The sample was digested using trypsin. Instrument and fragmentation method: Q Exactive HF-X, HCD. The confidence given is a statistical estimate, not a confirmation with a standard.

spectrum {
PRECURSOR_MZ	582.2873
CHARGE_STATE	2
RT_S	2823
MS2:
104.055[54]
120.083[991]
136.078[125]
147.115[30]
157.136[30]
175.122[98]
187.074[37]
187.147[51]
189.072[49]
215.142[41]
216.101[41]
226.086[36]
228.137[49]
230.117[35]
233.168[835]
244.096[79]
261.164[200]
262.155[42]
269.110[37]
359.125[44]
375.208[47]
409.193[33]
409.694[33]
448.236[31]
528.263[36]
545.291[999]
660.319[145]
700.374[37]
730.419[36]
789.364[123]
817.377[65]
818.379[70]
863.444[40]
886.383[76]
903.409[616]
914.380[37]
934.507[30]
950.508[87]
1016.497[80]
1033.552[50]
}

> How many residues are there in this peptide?
A total of 9 residues.

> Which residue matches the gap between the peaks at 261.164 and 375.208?
A difference of 114.044 is observed; it matches asparagine (N), residue mass 114.043.

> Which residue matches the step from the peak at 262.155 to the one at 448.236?
The observed gap, 186.081, agrees with the residue mass of tryptophan (W), 186.079.

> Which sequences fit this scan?
- FLNEDPWSR (99%)

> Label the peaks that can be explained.
y1 175.122, y2 262.155, y3 448.236, y4 545.291, y5 660.319, y6 789.364, y7 903.409, y8 1016.497, b2 261.164, b3 375.208, y4-NH3 528.263, y7-NH3 886.383, a2 233.168, NE-CO internal 216.101, NE-H2O internal 226.086, LN internal 228.137, NE internal 244.096, NED internal 359.125, F immonium 120.083

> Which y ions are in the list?
y1, y2, y3, y4, y5, y6, y7 and y8.

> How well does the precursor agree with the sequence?
The m/z calculates to 582.2776, so the error is +16.6 ppm.

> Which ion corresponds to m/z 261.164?
It is b2 at m/z 261.164: the first 2 residues (FL), charge 1+.